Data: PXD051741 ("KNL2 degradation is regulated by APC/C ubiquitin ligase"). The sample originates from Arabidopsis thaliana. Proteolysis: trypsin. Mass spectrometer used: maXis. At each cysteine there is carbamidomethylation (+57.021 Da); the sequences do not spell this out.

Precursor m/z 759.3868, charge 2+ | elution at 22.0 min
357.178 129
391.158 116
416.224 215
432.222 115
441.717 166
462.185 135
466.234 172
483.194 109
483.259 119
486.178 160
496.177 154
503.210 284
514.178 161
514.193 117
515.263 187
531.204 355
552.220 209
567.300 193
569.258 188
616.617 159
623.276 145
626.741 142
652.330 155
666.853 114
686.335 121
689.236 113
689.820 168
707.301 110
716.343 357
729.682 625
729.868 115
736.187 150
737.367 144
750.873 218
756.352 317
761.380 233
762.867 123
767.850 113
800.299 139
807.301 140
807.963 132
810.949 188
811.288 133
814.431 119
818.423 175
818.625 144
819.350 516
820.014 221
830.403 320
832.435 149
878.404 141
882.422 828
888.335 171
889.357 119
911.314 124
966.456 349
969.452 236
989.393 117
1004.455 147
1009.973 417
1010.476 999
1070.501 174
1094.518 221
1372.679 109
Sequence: unidentified